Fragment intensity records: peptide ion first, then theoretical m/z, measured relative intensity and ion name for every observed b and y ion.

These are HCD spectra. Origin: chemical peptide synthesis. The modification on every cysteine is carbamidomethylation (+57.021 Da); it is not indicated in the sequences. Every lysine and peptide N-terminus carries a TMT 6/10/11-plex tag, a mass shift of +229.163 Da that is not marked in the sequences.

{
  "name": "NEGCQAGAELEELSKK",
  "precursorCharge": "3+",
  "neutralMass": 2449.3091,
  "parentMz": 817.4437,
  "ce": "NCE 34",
  "msms": [[344.213,47,"b1"],[376.276,100,"y1"],[410.786,19,"y3^2"],[467.328,30,"y4^2"],[473.256,45,"b2"],[530.277,24,"b3"],[531.850,26,"y5^2"],[596.371,9,"y6^2"],[652.913,34,"y7^2"],[690.308,36,"b4"],[717.434,6,"y8^2"],[733.534,15,"y2"],[781.464,20,"y10^2"],[816.982,76,"y11^2"],[818.366,55,"b5"],[820.566,48,"y3"],[889.404,39,"b6"],[933.650,31,"y4"],[946.425,33,"b7"],[1017.462,34,"b8"],[1038.028,6,"b15^2"],[1054.059,8,"y15^2"],[1062.692,22,"y5"],[1191.735,34,"y6"],[1259.589,10,"b10"],[1304.819,14,"y7"],[1388.631,12,"b11"],[1433.862,13,"y8"],[1504.899,6,"y9"],[1517.674,12,"b12"],[1561.920,11,"y10"],[1630.758,8,"b13"]]
}